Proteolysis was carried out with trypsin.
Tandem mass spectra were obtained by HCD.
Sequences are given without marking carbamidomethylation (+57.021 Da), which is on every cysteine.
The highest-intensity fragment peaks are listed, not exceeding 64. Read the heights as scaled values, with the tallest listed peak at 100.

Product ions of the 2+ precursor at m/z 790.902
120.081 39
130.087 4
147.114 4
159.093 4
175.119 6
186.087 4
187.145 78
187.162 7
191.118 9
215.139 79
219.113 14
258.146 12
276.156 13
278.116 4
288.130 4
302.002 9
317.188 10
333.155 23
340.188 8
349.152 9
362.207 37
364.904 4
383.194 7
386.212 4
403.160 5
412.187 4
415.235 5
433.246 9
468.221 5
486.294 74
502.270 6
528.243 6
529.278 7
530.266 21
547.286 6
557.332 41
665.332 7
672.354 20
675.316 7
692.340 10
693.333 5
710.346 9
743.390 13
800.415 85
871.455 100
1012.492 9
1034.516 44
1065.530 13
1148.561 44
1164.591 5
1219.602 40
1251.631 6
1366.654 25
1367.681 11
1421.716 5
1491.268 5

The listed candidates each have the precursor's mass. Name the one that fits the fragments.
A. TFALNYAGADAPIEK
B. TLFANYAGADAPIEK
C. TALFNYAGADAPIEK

B

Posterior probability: 99%
Labelled peaks:
m/z 147.11: y1 +K
m/z 276.16: y2 +E
m/z 486.29: y4 +PI
m/z 557.33: y5 +A
m/z 672.35: y6 +D
m/z 743.39: y7 +A
m/z 800.42: y8 +G
m/z 871.46: y9 +A
m/z 1034.52: y10 +Y
m/z 1148.56: y11 +N
m/z 1219.60: y12 +A
m/z 1366.65: y13 +F
m/z 215.14: b2 +TL
m/z 362.21: b3 +F
m/z 433.25: b4 +A
m/z 547.29: b5 +N
m/z 710.35: b6 +Y
m/z 130.09: y1-NH3
m/z 258.15: y2-H2O
m/z 675.32: y13-NH3^2
m/z 415.24: b4-H2O
m/z 529.28: b5-H2O
m/z 530.27: b5-NH3
m/z 692.34: b6-H2O
m/z 693.33: b6-NH3
m/z 187.15: a2
m/z 186.09: int AN
m/z 191.12: int FA-CO
m/z 219.11: int FA
m/z 278.12: int NY
m/z 333.16: int FAN
m/z 340.19: int PIE
m/z 349.15: int ANY
m/z 120.08: imm(F)